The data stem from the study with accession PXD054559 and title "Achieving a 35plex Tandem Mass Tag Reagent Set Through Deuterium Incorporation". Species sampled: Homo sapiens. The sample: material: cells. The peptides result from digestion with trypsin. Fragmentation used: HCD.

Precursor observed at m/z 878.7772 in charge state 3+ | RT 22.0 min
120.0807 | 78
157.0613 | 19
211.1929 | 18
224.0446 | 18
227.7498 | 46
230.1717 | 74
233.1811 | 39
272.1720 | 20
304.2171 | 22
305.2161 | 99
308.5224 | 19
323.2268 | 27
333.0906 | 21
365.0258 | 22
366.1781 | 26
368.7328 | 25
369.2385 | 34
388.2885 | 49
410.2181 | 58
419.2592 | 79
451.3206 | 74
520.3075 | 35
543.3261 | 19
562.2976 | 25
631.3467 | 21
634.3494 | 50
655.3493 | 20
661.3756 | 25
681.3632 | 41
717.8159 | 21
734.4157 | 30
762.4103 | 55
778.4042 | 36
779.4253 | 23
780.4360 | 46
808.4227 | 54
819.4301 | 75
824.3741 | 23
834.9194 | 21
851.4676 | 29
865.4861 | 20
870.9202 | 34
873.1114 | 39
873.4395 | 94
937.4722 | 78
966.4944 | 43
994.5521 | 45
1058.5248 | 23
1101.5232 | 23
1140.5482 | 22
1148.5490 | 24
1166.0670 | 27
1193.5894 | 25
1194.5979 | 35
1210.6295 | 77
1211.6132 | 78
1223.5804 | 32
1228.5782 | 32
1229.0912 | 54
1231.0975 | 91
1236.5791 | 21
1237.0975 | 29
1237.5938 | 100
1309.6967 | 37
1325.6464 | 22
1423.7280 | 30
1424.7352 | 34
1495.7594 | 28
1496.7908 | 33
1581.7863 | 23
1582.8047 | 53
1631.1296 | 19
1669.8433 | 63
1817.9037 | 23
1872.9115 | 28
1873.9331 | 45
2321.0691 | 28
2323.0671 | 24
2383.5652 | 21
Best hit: [TMTpro]-NTNQGFSSANVSEEEERK[TMTpro] (confidence 0.99)
Mods: a TMTpro tag on the N-terminus and a TMTpro tag on K18
Molecular formula: C97[13C]14H178N28[15N]4O41
Calculated mass: 2633.3178 Da
Explained intensity: 43%
Cleavages seen: 16 of 17
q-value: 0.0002
Residues whose order the peaks leave open: none
Explained peaks: cleaved tag 305.2161, parent-NH3+++ isotope 873.4395, b1 419.2592, b9 1211.6132, immonium F 120.0807, y7 1210.6295, b5 819.4301, y1 451.3206, b4 762.4103, b3 634.3494, y5 994.5521, b6 966.4944, parent-NH3+++ 873.1114, y8 1309.6967, b2 520.3075, b9-H2O isotope 1194.5979, b11 1424.7352, a4 734.4157, y9 1423.7280, y14 1872.9115, y3++ 368.7328, b9-H2O 1193.5894, y6++ 562.2976, y11 1581.7863, b10 1325.6464, y2++ 304.2171, b8 1140.5482, y12++ 834.9194, y8++ 655.3493